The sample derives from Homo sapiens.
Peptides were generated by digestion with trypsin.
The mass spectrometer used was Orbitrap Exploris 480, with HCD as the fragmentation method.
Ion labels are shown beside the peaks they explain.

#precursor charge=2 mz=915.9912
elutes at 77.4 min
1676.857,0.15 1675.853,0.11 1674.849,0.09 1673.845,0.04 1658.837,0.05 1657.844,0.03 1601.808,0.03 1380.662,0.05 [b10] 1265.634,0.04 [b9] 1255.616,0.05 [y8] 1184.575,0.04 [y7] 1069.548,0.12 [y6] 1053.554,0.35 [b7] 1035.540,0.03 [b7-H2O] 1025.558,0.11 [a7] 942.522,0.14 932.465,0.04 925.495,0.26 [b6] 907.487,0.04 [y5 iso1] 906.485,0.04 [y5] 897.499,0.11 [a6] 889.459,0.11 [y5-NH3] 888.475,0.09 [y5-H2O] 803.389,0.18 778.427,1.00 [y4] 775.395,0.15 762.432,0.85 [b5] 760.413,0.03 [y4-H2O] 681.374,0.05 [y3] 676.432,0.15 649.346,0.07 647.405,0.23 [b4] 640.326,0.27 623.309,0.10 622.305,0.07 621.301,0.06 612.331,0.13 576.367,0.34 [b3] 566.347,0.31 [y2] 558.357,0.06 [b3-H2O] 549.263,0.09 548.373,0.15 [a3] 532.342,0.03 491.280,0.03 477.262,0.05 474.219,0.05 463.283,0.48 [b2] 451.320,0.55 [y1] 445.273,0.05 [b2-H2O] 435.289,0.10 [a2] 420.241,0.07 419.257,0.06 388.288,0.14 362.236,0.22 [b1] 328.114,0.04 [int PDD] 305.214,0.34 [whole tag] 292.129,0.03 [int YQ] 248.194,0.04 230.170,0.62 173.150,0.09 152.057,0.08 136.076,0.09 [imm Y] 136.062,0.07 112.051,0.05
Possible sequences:
1. (+304.21)-GTIADYQPDDK(+304.21) (prob. 0.99)
Formula: C68[13C]14H129N15[15N]4O27 | Mass error: +1.2 ppm | Protein's organism: Homo sapiens | Order taken from the database: none